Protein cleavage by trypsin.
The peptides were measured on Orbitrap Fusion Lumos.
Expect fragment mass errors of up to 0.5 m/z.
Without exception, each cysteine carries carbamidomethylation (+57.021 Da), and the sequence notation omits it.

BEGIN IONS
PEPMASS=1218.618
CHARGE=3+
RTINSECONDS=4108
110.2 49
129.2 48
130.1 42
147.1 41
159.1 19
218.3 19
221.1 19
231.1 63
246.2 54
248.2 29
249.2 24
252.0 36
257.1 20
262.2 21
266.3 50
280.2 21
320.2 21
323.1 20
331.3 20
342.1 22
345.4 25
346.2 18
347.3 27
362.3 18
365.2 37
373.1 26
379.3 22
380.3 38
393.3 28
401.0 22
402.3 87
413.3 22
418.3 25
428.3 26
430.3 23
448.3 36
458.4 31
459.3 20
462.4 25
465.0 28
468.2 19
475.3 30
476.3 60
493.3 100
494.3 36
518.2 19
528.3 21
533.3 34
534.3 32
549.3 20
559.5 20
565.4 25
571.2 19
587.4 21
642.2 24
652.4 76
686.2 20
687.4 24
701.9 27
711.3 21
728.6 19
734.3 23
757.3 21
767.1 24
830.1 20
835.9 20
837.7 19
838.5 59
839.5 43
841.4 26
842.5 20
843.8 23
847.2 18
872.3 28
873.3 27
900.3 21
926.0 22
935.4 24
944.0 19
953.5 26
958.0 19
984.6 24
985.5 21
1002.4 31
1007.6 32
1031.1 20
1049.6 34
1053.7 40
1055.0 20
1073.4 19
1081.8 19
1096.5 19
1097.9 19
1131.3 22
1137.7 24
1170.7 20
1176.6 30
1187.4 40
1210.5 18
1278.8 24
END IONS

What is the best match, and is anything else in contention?
KHNLPHNSLNFVFHGGSGSTAQEIKDSVSYGVVK - 99%

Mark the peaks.
b4 = 493.3, y4 = 402.3, y6 = 652.4, b4-NH3 = 476.3, y8 = 838.5, y2 = 246.2, b2 = 266.3, immonium H = 110.2, y1-H2O = 129.2, y1 = 147.1, y21^2 = 1053.7, b3 = 380.3, b4 13C = 494.3, y23^2 = 1176.6, b4-H2O = 475.3, b2-H2O = 248.2, b8^2 = 465.0, b7 = 841.4, y9 = 953.5, y5 = 565.4, y3 = 345.4, b14^2 = 843.8, b17^2 = 944.0

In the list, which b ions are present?
b2, b3, b4, b7, b8, b14 and b17.

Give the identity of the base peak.
Identity of m/z 493.3: b4 - the first 4 residues (KHNL), charge 1+.

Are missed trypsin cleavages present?
2 missed: after K1 and K25.